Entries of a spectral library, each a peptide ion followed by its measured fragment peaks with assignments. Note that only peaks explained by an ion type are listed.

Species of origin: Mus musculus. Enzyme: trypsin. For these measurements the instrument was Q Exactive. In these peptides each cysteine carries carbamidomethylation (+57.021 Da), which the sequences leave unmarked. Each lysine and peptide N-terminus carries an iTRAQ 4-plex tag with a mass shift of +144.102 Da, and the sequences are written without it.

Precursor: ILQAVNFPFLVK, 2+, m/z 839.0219
120.081: 14 (immonium F)
145.108: 59 (whole tag)
214.118: 8 (int VN)
217.133: 20 (int FP-28)
230.197: 20 (a1)
234.123: 5 (int NF-28)
242.150: 9 (int LQ)
245.128: 34 (int FP)
258.193: 47 (b1)
262.119: 5 (int NF)
285.155: 9 (int AVN)
291.215: 100 (y1)
313.186: 9 (int LQA)
358.212: 33 (int PFL)
371.277: 28 (b2)
390.283: 72 (y2)
392.196: 5 (int FPF)
457.281: 8 (int PFLV)
471.341: 20 (a3)
499.336: 80 (b3)
503.367: 37 (y3)
542.378: 6 (a4)
570.373: 73 (b4)
650.436: 11 (y4)
669.442: 25 (b5)
747.489: 81 (y5)
783.485: 27 (b6)
894.558: 17 (y6)
930.554: 16 (b7)
1008.600: 12 (y7)
1107.667: 7 (y8)
1178.705: 6 (y9)
Estimated confidence: almost certain